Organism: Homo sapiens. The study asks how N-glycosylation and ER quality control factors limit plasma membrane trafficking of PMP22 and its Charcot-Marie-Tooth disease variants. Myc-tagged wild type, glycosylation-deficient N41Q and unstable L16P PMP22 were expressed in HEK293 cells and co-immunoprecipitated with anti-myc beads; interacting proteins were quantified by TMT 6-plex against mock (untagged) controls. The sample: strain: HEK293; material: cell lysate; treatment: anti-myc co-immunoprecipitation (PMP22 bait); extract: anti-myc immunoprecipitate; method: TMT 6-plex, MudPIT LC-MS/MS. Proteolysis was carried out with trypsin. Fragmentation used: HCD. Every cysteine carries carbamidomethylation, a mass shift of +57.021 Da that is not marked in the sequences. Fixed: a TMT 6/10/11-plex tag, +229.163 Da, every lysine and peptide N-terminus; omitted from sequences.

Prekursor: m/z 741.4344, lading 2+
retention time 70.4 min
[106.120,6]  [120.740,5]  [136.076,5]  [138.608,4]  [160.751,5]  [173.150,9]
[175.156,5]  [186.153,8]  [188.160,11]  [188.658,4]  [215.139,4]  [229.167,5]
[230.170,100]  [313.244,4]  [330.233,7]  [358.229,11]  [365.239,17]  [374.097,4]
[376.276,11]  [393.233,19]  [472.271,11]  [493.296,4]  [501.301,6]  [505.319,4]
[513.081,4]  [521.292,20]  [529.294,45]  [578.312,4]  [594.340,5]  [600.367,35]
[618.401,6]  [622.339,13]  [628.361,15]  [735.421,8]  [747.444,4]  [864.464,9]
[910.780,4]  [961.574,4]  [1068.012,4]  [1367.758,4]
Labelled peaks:
- 376.276: y1 +K
- 505.319: y2 +E
- 618.401: y3 +L
- 747.444: y4 +E
- 961.574: y6 +TL
- 393.233: b1 +Y
- 521.292: b2 +Q
- 622.339: b3 +T
- 735.421: b4 +L
- 864.464: b5 +E
- 365.239: a1
- 493.296: a2
- 594.340: a3
- 136.076: imm(Y)
- 230.170: tag ion
Top hit: YQTLELEK (secure, 99%)
Error: -0.0 ppm | Order taken from the database: none